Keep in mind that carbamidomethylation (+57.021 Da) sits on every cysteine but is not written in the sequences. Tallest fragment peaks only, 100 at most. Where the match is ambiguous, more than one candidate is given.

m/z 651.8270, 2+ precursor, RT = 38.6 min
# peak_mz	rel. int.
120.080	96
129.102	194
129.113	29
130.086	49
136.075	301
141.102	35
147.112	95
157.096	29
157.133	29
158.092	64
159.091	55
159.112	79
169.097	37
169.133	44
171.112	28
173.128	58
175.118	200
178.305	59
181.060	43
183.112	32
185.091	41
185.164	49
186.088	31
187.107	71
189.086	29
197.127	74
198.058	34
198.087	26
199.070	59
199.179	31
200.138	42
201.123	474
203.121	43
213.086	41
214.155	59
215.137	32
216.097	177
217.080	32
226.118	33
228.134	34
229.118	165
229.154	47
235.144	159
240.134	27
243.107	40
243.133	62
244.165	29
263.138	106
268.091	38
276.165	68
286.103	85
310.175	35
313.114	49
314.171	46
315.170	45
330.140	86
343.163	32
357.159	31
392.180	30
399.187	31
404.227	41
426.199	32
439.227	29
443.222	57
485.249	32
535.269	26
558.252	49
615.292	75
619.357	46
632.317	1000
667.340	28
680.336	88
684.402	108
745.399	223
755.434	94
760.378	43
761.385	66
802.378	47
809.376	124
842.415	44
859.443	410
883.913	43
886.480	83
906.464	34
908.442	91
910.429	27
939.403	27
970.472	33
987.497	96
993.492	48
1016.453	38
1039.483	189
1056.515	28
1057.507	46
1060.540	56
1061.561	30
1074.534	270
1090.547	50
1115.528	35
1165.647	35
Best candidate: DISQNLPMQTR (firm, 99%)
Molecular formula: C53H91N17O19S | Monoisotopic mass: 1301.6398 Da | Error: -0.3 ppm | Share of listed intensity explained: 48% | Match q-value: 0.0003 | Neutral mass: 1301.639 Da | Residues the ladder does not order: D1-I2
Peak annotations: 632.317 (y5), 201.123 (a2), 859.443 (y7), 1074.534 (y9), 745.399 (y6), 175.118 (y1), 216.097 (int(SQ)), 229.118 (b2), 987.497 (y8), 330.140 (int(SQN)), 615.292 (y5-17), 276.165 (y2), 158.092 (y1-17), 443.222 (int(ISQN)), 558.252 (b5), 1057.507 (y9-17), 842.415 (y7-17), 200.138 (int(NL-28)), 404.227 (y3), 243.107 (int(QN)), 228.134 (int(NL)), 970.472 (y8-17), 426.199 (b4-18), 485.249 (y8-18(2+)), 357.159 (int(PMQ)), 129.113 (imm. R), 1056.515 (y9-18), 535.269 (y4), 198.087 (int(SQ-18))

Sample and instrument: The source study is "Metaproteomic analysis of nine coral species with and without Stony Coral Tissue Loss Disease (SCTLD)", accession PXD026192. Conditions of this sample: organism: Dichocoenia stokesii; material: coral nubbin (tissue with skeleton). Digestion enzyme: trypsin. Run on Orbitrap Fusion Lumos.